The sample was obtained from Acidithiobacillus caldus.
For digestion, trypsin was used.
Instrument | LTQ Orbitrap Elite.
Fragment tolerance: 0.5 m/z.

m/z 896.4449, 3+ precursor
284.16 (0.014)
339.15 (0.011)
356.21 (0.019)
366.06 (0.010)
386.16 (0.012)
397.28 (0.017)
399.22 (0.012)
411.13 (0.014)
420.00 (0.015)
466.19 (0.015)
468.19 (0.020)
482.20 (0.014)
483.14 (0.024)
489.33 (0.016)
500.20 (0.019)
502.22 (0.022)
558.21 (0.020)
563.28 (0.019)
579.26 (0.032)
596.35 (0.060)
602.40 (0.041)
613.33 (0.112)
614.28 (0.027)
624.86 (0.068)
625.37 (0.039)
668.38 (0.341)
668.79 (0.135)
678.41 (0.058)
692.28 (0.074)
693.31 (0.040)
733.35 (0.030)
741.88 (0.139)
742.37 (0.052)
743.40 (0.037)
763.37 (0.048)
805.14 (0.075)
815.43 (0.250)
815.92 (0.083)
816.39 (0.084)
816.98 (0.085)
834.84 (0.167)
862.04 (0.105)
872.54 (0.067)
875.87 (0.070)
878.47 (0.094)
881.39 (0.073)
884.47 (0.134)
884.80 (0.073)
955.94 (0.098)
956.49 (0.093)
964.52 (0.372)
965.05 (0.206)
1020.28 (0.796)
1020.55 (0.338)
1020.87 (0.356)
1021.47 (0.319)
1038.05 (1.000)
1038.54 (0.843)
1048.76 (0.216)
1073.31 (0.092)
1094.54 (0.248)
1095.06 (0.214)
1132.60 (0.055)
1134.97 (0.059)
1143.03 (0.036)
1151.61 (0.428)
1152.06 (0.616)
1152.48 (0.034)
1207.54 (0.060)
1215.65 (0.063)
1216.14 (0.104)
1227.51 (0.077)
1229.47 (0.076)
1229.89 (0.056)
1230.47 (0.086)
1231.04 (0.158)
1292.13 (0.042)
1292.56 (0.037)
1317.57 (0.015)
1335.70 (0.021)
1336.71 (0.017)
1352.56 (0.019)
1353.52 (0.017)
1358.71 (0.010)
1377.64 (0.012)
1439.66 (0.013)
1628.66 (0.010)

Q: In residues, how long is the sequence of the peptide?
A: The peptide has 24 residues.

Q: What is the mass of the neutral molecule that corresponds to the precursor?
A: A neutral mass of 2686.313 Da follows from (m/z − 1.00728) × 3.

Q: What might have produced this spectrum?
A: DAAQNLFQGLFFSPDRYDLSAVGR, 0.99

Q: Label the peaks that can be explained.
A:
483.14,b5-NH3
596.35,b6-NH3
602.40,y6
613.33,b6
614.28,b6+i
624.86,y11(2+)
668.38,y12(2+)
741.88,y13(2+)
815.43,y14(2+)
834.84,y22(3+)
955.94,y17-H2O(2+) or y17-NH3(2+)
964.52,y17(2+)
1038.05,y18(2+)
1094.54,y19(2+)
1151.61,y10
1152.06,y20(2+)
1215.65,y21(2+)
1335.70,y12
1336.71,y12+i

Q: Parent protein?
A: DNA-directed RNA polymerase subunit beta (rpoB, A0A1E7YQS2), residues 388 to 411; number of other genes with the same peptide: 1.

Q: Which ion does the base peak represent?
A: The ion y18(2+) gives the peak at m/z 1038.05; it corresponds to the last 18 residues (FQGLFFSPDRYDLSAVGR), charge 2+.